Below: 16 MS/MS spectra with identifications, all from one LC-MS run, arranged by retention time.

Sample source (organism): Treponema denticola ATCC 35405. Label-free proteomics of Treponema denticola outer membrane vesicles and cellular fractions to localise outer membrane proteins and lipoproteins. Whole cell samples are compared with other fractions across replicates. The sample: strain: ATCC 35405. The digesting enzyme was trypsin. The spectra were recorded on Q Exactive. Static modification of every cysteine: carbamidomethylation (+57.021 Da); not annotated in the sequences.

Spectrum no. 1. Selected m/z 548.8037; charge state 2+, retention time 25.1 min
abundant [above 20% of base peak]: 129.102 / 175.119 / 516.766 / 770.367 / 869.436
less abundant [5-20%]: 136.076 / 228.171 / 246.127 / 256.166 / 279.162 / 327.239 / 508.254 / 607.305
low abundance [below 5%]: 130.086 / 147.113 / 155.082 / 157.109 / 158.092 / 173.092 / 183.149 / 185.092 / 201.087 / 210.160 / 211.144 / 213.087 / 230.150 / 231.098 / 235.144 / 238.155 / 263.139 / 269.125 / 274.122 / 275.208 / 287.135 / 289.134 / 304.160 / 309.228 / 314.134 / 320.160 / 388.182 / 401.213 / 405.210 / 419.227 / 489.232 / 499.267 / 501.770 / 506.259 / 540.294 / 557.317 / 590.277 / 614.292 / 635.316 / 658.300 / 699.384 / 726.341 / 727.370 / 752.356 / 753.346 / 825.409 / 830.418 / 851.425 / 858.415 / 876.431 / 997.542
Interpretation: VKVYTTTER (0.99)
Explained peaks:
- 136.076: Imm-Y
- 157.109: y1-H2O
- 158.092: y1-NH3
- 175.119: y1
- 210.160: b2-H2O
- 211.144: b2-NH3
- 213.087: int. TE-H2O
- 228.171: b2
- 231.098: int. TE
- 235.144: int. VY-CO
- 263.139: int. VY
- 287.135: y2-NH3
- 304.160: y2
- 309.228: b3-H2O
- 327.239: b3
- 388.182: y3-NH3
- 405.210: y3
- 489.232: y4-NH3
- 499.267: y8²⁺
- 506.259: y4
- 540.294: precursor-NH3²⁺
- 590.277: y5-NH3
- 607.305: y5
- 752.356: y6-H2O
- 753.346: y6-NH3
- 770.367: y6
- 851.425: y7-H2O
- 869.436: y7

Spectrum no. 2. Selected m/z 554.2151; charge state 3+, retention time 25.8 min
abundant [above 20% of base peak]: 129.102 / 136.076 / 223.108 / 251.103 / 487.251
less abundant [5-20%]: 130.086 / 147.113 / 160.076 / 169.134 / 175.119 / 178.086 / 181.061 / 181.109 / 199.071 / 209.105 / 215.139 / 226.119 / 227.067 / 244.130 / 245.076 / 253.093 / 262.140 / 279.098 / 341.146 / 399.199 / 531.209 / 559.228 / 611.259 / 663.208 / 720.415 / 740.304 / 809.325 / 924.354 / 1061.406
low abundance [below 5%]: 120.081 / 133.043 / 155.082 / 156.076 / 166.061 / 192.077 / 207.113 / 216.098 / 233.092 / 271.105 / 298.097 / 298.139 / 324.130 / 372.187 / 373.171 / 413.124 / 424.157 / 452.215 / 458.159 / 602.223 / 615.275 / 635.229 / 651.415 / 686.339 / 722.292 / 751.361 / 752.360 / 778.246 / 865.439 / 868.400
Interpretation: SYDYAHDSYCHDK (0.99)
Explained peaks:
- 129.102: y1-H2O
- 130.086: y1-NH3
- 133.043: Imm-C(cam)
- 136.076: Imm-Y
- 147.113: y1
- 181.109: int. AH-CO
- 209.105: int. AH
- 223.108: a2
- 233.092: b2-H2O
- 244.130: y2-H2O
- 251.103: b2
- 253.093: int. HD
- 262.140: y2
- 279.098: int. YD
- 298.097: int. CH
- 324.130: int. AHD
- 399.199: y3
- 413.124: int. CHD
- 531.209: y8²⁺
- 559.228: y4
- 722.292: y5
- 809.325: y6
- 924.354: y7
- 1061.406: y8

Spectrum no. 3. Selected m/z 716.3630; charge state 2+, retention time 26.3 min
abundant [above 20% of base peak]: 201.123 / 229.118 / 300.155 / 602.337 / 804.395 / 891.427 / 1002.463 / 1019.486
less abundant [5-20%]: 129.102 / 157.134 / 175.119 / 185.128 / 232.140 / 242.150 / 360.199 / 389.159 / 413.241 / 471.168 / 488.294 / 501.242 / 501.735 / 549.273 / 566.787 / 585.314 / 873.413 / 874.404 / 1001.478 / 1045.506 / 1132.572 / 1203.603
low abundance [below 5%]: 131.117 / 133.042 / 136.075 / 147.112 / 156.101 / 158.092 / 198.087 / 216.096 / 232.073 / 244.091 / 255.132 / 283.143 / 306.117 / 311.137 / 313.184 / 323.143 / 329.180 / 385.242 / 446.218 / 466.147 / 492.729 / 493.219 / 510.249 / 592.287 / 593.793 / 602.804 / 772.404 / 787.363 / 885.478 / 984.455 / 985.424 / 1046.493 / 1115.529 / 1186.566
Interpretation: DIALQSSDNKQGR (0.99)
Explained peaks:
- 157.134: int. IA-CO
- 158.092: y1-NH3
- 175.119: y1
- 185.128: int. IA
- 198.087: int. QS-H2O
- 201.123: a2
- 216.096: int. QS
- 229.118: b2
- 232.140: y2
- 242.150: int. LQ
- 300.155: b3
- 329.180: int. LQS
- 360.199: y3
- 385.242: a4
- 413.241: b4
- 446.218: y8²⁺
- 488.294: y4
- 501.242: y9-H2O²⁺
- 501.735: y9-NH3²⁺
- 510.249: y9²⁺
- 566.787: y10²⁺
- 585.314: y5-NH3
- 592.287: b11-NH3²⁺
- 593.793: y11-NH3²⁺
- 602.337: y5
- 787.363: y7-NH3
- 804.395: y7
- 873.413: y8-H2O
- 874.404: y8-NH3
- 891.427: y8
- 1001.478: y9-H2O
- 1002.463: y9-NH3
- 1019.486: y9
- 1132.572: y10
- 1203.603: y11

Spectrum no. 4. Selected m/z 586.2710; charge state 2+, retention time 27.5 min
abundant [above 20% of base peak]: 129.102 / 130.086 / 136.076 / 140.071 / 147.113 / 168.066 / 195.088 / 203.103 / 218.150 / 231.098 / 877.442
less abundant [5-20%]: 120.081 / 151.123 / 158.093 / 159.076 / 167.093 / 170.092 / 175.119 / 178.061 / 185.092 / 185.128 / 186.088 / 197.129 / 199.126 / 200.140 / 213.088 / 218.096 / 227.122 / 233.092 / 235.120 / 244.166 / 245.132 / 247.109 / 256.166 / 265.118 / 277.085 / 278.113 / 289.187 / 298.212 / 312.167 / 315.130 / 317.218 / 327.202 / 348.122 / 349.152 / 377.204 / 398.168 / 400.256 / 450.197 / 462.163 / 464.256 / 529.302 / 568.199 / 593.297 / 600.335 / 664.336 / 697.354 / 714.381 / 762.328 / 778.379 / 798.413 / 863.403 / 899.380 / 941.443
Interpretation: TEYNAEM(ox)VAK (0.99)
Explained peaks:
- 129.102: y1-H2O
- 130.086: y1-NH3
- 136.076: Imm-Y
- 147.113: y1
- 158.093: int. NA-CO
- 186.088: int. NA
- 200.140: y2-H2O
- 203.103: a2
- 213.088: b2-H2O
- 218.150: y2
- 231.098: b2
- 247.109: int. M(ox)V
- 277.085: int. EM(ox)
- 278.113: int. YN
- 315.130: int. NAE
- 317.218: y3
- 348.122: int. AEM(ox)
- 349.152: int. YNA
- 400.256: y4-CH4SO
- 462.163: int. NAEM(ox)
- 464.256: y4
- 529.302: y5-CH4SO
- 593.297: y5
- 600.335: y6-CH4SO
- 664.336: y6
- 714.381: y7-CH4SO
- 778.379: y7
- 877.442: y8-CH4SO
- 941.443: y8

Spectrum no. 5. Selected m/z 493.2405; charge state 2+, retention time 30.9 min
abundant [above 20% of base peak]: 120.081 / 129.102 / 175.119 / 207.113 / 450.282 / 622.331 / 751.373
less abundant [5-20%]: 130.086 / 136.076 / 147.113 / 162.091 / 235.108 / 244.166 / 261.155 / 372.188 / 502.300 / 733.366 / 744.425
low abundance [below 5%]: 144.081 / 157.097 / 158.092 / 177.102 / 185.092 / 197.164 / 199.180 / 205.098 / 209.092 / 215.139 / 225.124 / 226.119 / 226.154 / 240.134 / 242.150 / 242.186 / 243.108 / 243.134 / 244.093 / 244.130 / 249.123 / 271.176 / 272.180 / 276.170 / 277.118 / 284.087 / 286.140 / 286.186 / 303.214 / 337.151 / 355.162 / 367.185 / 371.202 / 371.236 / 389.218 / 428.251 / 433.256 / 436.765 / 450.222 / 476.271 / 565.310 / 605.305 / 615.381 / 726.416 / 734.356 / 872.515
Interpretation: SFEGDFKR (0.99)
Explained peaks:
- 120.081: Imm-F
- 158.092: y1-NH3
- 175.119: y1
- 207.113: a2
- 235.108: b2
- 249.123: int. FE-CO
- 276.170: int. FK
- 277.118: int. FE
- 286.186: y2-NH3
- 303.214: y2
- 367.185: y6-H2O²⁺
- 433.256: y3-NH3
- 450.282: y3
- 565.310: y4
- 605.305: y5-NH3
- 622.331: y5
- 733.366: y6-H2O
- 751.373: y6

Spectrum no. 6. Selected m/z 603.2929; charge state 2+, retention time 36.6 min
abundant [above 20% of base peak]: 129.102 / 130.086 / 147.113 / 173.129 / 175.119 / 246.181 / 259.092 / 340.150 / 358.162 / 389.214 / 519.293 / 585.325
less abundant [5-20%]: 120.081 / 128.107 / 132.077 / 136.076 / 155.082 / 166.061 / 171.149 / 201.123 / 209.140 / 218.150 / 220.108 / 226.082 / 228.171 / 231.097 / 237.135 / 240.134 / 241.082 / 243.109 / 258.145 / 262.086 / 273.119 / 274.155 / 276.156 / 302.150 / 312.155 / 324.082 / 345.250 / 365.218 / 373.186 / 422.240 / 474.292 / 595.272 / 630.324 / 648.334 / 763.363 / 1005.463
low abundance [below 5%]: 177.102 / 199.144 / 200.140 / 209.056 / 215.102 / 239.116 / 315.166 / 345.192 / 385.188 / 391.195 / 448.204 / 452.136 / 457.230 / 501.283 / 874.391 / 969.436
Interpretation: SINQDEPGFAK (0.99)
Explained peaks:
- 120.081: Imm-F
- 129.102: y1-H2O
- 130.086: y1-NH3
- 147.113: y1
- 173.129: a2
- 200.140: y2-H2O
- 201.123: b2
- 218.150: y2
- 302.150: int. PGF
- 315.166: b3
- 365.218: y3
- 373.186: int. PGFA
- 422.240: y4
- 519.293: y5
- 630.324: y6-H2O
- 648.334: y6
- 763.363: y7
- 874.391: y8-NH3
- 1005.463: y9

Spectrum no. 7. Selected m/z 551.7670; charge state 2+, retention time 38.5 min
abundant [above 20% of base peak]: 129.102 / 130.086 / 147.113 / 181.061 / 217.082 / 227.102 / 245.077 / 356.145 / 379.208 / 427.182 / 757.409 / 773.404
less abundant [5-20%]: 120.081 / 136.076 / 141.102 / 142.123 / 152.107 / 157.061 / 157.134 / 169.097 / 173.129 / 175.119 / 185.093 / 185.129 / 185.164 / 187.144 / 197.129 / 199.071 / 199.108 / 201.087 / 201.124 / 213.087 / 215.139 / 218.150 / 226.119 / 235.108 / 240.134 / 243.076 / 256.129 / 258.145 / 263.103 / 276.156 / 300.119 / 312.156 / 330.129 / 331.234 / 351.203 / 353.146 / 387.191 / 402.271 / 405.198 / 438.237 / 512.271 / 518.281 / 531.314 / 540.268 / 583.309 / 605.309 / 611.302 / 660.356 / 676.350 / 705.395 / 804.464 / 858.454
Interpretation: DETPEEALAK (0.99)
Explained peaks:
- 129.102: y1-H2O
- 130.086: y1-NH3
- 147.113: y1
- 201.124: y2-NH3
- 217.082: a2
- 218.150: y2
- 245.077: b2
- 330.129: int. EEA
- 331.234: y3
- 356.145: int. PEE
- 379.208: y7²⁺
- 402.271: y4
- 427.182: int. PEEA
- 531.314: y5
- 540.268: int. PEEAL
- 611.302: int. PEEALA
- 660.356: y6
- 757.409: y7
- 858.454: y8

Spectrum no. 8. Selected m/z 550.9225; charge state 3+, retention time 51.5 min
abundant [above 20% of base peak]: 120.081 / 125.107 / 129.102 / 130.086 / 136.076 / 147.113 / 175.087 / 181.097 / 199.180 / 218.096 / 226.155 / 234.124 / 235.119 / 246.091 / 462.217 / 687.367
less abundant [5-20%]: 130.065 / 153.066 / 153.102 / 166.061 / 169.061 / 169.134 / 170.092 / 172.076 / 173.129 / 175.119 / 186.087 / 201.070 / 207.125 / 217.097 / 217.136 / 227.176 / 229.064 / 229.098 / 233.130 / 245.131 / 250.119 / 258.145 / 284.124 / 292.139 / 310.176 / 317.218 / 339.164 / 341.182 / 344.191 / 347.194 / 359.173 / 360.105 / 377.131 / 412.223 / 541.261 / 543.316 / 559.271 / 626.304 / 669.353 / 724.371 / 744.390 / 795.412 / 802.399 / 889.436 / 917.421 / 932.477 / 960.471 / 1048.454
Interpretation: IIMNMMDDPKDAEK (0.99)
Explained peaks:
- 129.102: y1-H2O
- 130.086: y1-NH3
- 147.113: y1
- 199.180: a2
- 227.176: b2
- 258.145: y2-H2O
- 341.182: int. DPK
- 344.191: y6²⁺
- 347.194: y3
- 359.173: int. IMN
- 377.131: int. MNM
- 462.217: y4
- 541.261: int. PKDAE
- 669.353: y6-H2O
- 687.367: y6
- 802.399: y7
- 917.421: y8
- 1048.454: y9

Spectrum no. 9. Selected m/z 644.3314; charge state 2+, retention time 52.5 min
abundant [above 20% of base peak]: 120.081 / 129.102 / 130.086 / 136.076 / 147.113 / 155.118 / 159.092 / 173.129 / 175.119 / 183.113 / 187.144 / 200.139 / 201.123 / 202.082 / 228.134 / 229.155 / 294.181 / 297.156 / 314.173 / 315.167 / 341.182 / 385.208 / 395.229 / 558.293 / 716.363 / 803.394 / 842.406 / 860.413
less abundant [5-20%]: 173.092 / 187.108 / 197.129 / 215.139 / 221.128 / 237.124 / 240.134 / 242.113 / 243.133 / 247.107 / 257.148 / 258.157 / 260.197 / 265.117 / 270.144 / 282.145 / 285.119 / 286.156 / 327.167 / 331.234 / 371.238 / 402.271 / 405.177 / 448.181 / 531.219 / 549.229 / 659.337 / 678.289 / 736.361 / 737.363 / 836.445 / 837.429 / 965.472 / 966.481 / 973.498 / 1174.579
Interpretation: LSNLGSGTYTFK (0.99)
Explained peaks:
- 120.081: Imm-F
- 129.102: y1-H2O
- 130.086: y1-NH3
- 136.076: Imm-Y
- 147.113: y1
- 173.129: a2
- 183.113: b2-H2O
- 200.139: int. NL-CO
- 201.123: b2
- 202.082: int. SN
- 228.134: int. NL
- 237.124: int. TY-CO
- 247.107: int. TY-H2O
- 265.117: int. TY
- 294.181: y2
- 297.156: b3-H2O
- 315.167: b3
- 395.229: y3
- 558.293: y4
- 659.337: y5
- 716.363: y6
- 803.394: y7
- 842.406: y8-H2O
- 860.413: y8
- 973.498: y9
- 1174.579: y11

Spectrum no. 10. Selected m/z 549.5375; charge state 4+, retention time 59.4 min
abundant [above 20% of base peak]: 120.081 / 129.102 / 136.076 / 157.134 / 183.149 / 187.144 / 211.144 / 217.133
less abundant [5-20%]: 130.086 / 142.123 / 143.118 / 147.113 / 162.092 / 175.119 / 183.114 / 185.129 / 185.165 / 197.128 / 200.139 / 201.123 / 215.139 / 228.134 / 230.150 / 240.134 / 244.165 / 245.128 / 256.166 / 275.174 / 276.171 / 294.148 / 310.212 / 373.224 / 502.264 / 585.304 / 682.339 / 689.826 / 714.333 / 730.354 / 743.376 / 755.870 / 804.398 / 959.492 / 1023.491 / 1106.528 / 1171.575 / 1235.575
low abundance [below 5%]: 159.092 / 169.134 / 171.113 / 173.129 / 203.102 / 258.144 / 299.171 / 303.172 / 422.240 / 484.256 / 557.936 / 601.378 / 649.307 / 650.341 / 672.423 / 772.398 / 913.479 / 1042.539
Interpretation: TLPLVPFKEM(ox)PYTRPDM(ox)K (0.90)
Explained peaks:
- 120.081: Imm-F
- 129.102: y1-H2O
- 130.086: y1-NH3
- 136.076: Imm-Y
- 147.113: y1
- 187.144: a2
- 197.128: b2-H2O
- 215.139: b2
- 230.150: y2-CH4SO
- 294.148: y2
- 310.212: int. PLV
- 373.224: int. PFK
- 502.264: int. PFKE
- 557.936: y13³⁺
- 682.339: y11-CH4SO²⁺
- 714.333: y11²⁺
- 730.354: int. PYTRPD
- 959.492: y8-CH4SO
- 1023.491: y8
- 1106.528: y9-CH4SO
- 1235.575: y10-CH4SO
Apparently also in the isolation window: AIAVASYFQK/2 at m/z 549.30, with b2 185.129, b3 256.166, y3 422.240, y4 585.304, y6 743.376, y8 913.479

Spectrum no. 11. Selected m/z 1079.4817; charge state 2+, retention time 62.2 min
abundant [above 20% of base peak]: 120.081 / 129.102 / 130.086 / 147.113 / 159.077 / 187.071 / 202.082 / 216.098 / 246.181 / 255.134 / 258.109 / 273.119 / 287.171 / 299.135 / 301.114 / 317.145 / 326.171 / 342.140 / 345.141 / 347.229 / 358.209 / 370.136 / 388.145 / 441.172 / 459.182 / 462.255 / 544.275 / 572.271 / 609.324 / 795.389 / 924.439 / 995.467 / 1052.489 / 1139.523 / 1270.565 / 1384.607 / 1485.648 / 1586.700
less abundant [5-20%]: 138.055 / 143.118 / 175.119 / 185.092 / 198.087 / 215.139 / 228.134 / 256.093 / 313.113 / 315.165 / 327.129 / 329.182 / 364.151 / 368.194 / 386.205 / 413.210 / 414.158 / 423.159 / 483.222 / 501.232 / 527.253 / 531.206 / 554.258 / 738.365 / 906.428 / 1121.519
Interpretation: ADASGGITTNMSGAEGEFDTVK (0.99)
Explained peaks:
- 120.081: Imm-F
- 129.102: y1-H2O
- 130.086: y1-NH3
- 147.113: y1
- 159.077: a2
- 187.071: b2
- 198.087: int. TN-H2O
- 202.082: int. SGG
- 215.139: int. IT
- 216.098: int. TN
- 228.134: int. GGI
- 246.181: y2
- 258.109: b3
- 273.119: int. ASGG
- 315.165: int. SGGI
- 317.145: a4
- 327.129: b4-H2O
- 329.182: int. GGIT
- 345.141: b4
- 347.229: y3
- 364.151: int. FDT
- 441.172: b6-H2O
- 459.182: b6
- 462.255: y4
- 544.275: a7
- 554.258: b7-H2O
- 572.271: b7
- 609.324: y5
- 738.365: y6
- 795.389: y7
- 906.428: y8-H2O
- 924.439: y8
- 995.467: y9
- 1052.489: y10
- 1121.519: y11-H2O
- 1139.523: y11
- 1270.565: y12
- 1384.607: y13
- 1485.648: y14
- 1586.700: y15

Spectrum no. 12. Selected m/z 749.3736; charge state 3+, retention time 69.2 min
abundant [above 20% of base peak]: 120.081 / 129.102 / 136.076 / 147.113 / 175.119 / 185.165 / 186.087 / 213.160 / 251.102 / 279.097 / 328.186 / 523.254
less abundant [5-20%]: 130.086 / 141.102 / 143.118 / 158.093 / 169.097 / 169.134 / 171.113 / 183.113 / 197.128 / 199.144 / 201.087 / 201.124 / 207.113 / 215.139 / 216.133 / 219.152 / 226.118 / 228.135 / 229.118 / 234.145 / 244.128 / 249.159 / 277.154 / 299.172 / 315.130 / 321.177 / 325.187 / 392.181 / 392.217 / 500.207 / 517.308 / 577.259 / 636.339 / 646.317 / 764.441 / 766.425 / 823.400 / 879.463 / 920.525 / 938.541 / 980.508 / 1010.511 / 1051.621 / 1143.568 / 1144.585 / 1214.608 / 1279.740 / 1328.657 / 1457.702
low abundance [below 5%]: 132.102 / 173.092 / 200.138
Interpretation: VIDYLNAENAYTDKIMASSK (0.99)
Explained peaks:
- 129.102: y1-H2O
- 130.086: y1-NH3
- 136.076: Imm-Y
- 147.113: y1
- 158.093: int. NA-CO
- 173.092: int. AE-CO
- 185.165: a2
- 186.087: int. NA
- 200.138: int. LN-CO
- 201.087: int. AE
- 201.124: int. ID-CO
- 213.160: b2
- 216.133: y2-H2O
- 228.135: int. LN
- 229.118: int. ID
- 234.145: y2
- 244.128: int. DK
- 249.159: int. YL-CO
- 251.102: int. DY-CO
- 277.154: int. YL
- 279.097: int. DY
- 299.172: int. LNA
- 315.130: int. NAE
- 321.177: y3
- 328.186: b3
- 392.181: int. IDY
- 392.217: y4
- 523.254: y5
- 636.339: y6
- 764.441: y7
- 879.463: y8
- 980.508: y9
- 1143.568: y10
- 1214.608: y11
- 1328.657: y12
- 1457.702: y13

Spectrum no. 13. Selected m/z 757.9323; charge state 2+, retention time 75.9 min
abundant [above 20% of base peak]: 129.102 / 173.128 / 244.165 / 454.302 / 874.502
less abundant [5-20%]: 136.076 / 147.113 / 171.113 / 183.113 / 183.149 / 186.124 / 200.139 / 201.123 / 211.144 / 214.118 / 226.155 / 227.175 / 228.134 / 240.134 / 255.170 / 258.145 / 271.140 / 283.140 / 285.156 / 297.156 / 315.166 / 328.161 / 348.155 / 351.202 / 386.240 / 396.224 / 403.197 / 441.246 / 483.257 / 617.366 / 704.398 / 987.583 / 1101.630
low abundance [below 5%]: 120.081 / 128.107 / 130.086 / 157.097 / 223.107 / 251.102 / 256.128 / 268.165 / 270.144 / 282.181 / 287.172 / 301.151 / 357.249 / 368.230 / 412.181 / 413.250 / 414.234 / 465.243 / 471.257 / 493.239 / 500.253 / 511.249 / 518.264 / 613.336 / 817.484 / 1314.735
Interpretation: SLGGVNIGISYPLPK (0.99)
Explained peaks:
- 129.102: y1-H2O
- 130.086: y1-NH3
- 136.076: Imm-Y
- 147.113: y1
- 157.097: int. GV
- 171.113: int. LG
- 173.128: a2
- 183.113: b2-H2O
- 183.149: int. PL-CO
- 186.124: int. VN-CO
- 200.139: int. NI-CO
- 201.123: b2
- 211.144: int. PL
- 214.118: int. VN
- 223.107: int. SY-CO
- 226.155: y2-H2O
- 228.134: int. NI
- 240.134: b3-H2O
- 244.165: y2
- 251.102: int. SY
- 258.145: b3
- 271.140: int. GVN
- 285.156: int. NIG
- 287.172: a4
- 297.156: b4-H2O
- 315.166: b4
- 328.161: int. GGVN
- 348.155: int. SYP
- 357.249: y3
- 386.240: a5
- 396.224: b5-H2O
- 414.234: b5
- 454.302: y4
- 471.257: int. YPLP
- 511.249: b6-NH3
- 617.366: y5
- 704.398: y6
- 817.484: y7
- 874.502: y8
- 987.583: y9
- 1101.630: y10
- 1314.735: y13

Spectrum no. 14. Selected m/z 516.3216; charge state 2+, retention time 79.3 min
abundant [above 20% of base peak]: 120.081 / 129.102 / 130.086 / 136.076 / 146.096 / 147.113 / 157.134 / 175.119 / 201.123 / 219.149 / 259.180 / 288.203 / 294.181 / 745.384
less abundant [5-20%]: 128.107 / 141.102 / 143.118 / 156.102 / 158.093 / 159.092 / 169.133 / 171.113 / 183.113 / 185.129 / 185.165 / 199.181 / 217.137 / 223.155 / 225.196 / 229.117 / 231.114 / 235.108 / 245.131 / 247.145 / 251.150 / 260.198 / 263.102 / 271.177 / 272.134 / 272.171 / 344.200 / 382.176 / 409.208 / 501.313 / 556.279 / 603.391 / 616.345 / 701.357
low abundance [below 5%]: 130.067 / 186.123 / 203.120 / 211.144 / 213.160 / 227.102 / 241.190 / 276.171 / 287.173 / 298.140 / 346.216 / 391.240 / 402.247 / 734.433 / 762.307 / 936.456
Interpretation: ALLMVLMLK (0.90)
Explained peaks:
- 129.102: y1-H2O
- 130.086: y1-NH3
- 147.113: y1
- 157.134: a2
- 185.129: b2
- 260.198: y2
- 391.240: y3
- 603.391: y5
- 734.433: y6

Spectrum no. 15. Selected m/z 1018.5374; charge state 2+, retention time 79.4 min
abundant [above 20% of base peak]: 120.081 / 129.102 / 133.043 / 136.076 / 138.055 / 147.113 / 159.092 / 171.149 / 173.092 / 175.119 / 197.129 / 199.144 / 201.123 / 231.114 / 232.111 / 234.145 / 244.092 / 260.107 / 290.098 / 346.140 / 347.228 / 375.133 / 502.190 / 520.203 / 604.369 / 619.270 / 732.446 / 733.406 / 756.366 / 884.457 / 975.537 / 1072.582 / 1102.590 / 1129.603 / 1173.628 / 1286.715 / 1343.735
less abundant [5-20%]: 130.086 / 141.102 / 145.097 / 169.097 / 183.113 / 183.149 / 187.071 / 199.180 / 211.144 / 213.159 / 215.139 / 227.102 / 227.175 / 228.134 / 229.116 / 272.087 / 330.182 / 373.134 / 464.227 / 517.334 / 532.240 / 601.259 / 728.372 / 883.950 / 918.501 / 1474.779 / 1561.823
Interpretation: SSDFTVLIAPSWGASGILSK (0.99)
Explained peaks:
- 120.081: Imm-F
- 129.102: y1-H2O
- 130.086: y1-NH3
- 147.113: y1
- 159.092: Imm-W
- 234.145: y2
- 272.087: b3-H2O
- 290.098: b3
- 347.228: y3
- 517.334: y5
- 520.203: b5-H2O
- 604.369: y6
- 619.270: b6-H2O
- 918.501: y9
- 1102.590: y11
- 1173.628: y12
- 1286.715: y13

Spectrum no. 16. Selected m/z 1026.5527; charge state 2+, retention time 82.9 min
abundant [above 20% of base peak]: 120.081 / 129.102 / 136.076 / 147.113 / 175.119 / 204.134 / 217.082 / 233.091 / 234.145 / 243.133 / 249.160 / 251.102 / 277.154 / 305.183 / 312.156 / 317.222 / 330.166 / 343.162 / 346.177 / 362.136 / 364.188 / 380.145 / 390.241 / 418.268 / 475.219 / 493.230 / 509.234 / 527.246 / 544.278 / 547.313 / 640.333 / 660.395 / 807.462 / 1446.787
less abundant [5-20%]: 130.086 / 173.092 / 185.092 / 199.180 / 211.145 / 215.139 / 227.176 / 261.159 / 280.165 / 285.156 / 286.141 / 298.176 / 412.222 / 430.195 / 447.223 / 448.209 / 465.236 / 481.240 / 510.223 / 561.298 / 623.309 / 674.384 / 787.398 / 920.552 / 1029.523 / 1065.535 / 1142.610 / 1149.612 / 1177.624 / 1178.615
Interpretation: LYSELPSLNDIFLELTGK (0.99)
Explained peaks:
- 120.081: Imm-F
- 129.102: y1-H2O
- 130.086: y1-NH3
- 136.076: Imm-Y
- 147.113: y1
- 185.092: int. PS
- 204.134: y2
- 211.145: int. LP
- 215.139: int. LT
- 217.082: int. SE
- 233.091: int. YS-H2O
- 243.133: int. EL
- 249.160: a2
- 251.102: int. YS
- 261.159: int. IF
- 277.154: b2
- 280.165: int. LPS-H2O
- 298.176: int. LPS
- 305.183: y3
- 312.156: int. SEL-H2O
- 330.166: int. SEL
- 343.162: int. LND
- 346.177: b3-H2O
- 362.136: int. YSE-H2O
- 364.188: b3
- 380.145: int. YSE
- 412.222: int. PSLN
- 418.268: y4
- 430.195: int. SLND
- 465.236: a4
- 475.219: b4-H2O
- 493.230: b4
- 527.246: int. PSLND
- 547.313: y5
- 640.333: int. PSLNDI
- 660.395: y6
- 807.462: y7
- 920.552: y8
- 1149.612: y10
- 1446.787: y13